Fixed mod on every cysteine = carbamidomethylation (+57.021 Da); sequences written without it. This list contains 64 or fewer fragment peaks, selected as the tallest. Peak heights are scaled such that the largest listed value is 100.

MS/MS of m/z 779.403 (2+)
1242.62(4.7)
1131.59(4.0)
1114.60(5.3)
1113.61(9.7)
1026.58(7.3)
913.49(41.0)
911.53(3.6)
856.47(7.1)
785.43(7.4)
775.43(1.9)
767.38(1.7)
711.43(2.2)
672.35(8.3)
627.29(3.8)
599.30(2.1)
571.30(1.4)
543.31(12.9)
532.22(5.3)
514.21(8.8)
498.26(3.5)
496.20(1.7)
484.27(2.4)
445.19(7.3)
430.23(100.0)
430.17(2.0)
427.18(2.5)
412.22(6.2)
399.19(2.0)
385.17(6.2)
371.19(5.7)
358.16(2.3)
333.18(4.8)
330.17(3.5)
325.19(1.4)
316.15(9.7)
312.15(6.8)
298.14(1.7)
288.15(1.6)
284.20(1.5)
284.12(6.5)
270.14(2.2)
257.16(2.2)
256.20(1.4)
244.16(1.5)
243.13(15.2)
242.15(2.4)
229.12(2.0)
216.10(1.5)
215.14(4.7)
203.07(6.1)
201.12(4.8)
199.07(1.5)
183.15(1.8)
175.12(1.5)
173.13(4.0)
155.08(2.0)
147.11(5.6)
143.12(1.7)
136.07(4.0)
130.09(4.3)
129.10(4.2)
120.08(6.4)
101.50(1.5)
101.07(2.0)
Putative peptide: SDLESIGALEIPGEK [0.99]
Mods: none | Formula: C67H112N16O26 | Explained intensity: 81% | Bonds covered: 12 of 14 | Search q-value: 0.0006 | Organism: Dictyostelium discoideum | Order taken from the database: S1-D2, G13-E14
Peak labels: 129.10 (y_1-H2O) | 130.09 (y_1-NH3) | 147.11 (y_1) | 155.08 (internal-PG) | 173.13 (internal-SI-CO) | 201.12 (internal-SI) | 203.07 (b_2) | 215.14 (internal-LE-CO) | 229.12 (internal-DL) | 242.15 (internal-IGA) | 243.13 (internal-LE) | 284.12 (internal-PGE) | 288.15 (a_3) | 298.14 (b_3-H2O) | 312.15 (internal-LES-H2O) | 316.15 (b_3) | 330.17 (internal-LES) | 333.18 (y_3) | 358.16 (internal-DLE) | 371.19 (internal-GALE) | 412.22 (y_4-H2O) | 427.18 (b_4-H2O) | 430.23 (y_4) | 445.19 (b_4) | 514.21 (b_5-H2O) | 532.22 (b_5) | 543.31 (y_5) | 627.29 (b_6-H2O) | 672.35 (y_6) | 785.43 (y_7) | 856.47 (y_8) | 913.49 (y_9) | 1026.58 (y_10) | 1113.61 (y_11)

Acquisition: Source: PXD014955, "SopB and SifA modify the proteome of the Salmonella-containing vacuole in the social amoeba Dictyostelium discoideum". The study covers Dictyostelium discoideum and Salmonella enterica subsp. enterica serovar Typhimurium str. 14028S. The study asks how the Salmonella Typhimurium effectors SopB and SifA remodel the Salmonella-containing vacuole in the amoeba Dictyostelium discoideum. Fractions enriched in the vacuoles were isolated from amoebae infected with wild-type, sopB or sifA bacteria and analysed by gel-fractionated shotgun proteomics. The sample: fraction: gel slice 4. Protease used: trypsin. MS/MS on Q Exactive, fragmentation by HCD.